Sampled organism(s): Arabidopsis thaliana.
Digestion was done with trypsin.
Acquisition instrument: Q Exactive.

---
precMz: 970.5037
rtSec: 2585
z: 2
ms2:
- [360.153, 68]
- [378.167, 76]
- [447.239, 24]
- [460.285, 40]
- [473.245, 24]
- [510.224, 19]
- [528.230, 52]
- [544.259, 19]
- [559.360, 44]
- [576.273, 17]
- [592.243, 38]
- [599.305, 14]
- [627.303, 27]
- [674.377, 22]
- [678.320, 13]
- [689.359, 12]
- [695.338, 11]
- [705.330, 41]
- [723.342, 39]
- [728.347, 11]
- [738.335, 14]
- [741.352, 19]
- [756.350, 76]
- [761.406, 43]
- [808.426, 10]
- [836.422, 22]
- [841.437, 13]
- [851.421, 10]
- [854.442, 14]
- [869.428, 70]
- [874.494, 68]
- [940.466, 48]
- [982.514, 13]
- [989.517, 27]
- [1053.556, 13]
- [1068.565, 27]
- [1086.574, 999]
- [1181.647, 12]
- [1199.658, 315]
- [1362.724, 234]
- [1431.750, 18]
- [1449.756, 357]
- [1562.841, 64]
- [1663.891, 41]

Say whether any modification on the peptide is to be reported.
No, none.

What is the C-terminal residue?
It is lysine (K).

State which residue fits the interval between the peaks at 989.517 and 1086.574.
The spacing of 97.057 matches proline (P), whose residue mass is 97.053.

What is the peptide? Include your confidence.
FETLSYLPDLSDVELAK
ID confidence: 99%

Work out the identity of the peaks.
y6 (674.377), y7 (761.406), y8 (874.494), y9 (989.517), y10 (1086.574), y11 (1199.658), y12 (1362.724), y13 (1449.756), y14 (1562.841), y15 (1663.891), b3 (378.167), b6 (741.352), b7 (854.442), y10-H2O (1068.565), y11-H2O (1181.647), y13-H2O (1431.750), b4-H2O (473.245), b6-H2O (723.342), b7-H2O (836.422), int. PDLSD (528.230), int. PDLSDV (627.303)

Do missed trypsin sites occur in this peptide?
There are none.

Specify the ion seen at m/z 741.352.
The identity of the m/z 741.352 peak is b6: the first 6 residues (FETLSY), charge 1+.

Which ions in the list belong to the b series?
b3, b6 and b7.